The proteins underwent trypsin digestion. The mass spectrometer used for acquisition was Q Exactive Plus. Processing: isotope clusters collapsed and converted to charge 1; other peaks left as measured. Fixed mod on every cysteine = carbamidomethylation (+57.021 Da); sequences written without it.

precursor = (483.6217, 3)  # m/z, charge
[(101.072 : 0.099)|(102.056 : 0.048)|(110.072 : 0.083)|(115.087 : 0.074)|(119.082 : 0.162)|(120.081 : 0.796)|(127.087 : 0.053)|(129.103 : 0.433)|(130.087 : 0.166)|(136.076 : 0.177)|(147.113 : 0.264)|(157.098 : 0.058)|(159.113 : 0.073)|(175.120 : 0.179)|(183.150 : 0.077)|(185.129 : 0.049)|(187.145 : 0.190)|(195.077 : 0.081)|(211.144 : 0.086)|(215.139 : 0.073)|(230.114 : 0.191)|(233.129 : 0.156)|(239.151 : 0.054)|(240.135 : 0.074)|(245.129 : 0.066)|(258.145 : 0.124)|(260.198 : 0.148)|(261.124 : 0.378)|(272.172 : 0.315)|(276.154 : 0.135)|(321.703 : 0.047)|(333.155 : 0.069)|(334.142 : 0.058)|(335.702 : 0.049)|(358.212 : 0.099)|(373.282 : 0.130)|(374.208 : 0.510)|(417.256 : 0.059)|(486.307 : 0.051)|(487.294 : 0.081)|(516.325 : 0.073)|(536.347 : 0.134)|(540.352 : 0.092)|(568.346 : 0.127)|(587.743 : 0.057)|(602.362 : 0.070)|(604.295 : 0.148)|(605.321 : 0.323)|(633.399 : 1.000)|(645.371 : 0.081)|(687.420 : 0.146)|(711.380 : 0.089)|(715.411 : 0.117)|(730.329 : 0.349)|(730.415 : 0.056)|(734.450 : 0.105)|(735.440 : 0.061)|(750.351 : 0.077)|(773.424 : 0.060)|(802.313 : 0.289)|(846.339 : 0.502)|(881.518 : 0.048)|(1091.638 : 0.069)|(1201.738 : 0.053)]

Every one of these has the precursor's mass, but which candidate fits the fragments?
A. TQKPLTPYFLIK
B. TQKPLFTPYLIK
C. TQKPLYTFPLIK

Which one? B, TQKPLFTPYLIK. A count of matched b and y ions gives 9 for A, 13 for B and 9 for C.

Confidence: 0.99
Fragment matches: immonium Q 101.07 | immonium F 120.08 | y1-H2O 129.10 | y1-NH3 130.09 | immonium Y 136.08 | y1 147.11 | y3(2+) 187.15 | b2 230.11 | y2 260.20 | b3 358.21 | y3 373.28 | PYL internal 374.21 | KPLF internal 486.31 | PYLI internal 487.29 | y4 536.35 | a5 540.35 | b5 568.35 | y5 633.40 | a6 687.42 | b6 715.41 | y6 734.45 | y7 881.52 | y9 1091.64 | y10-H2O 1201.74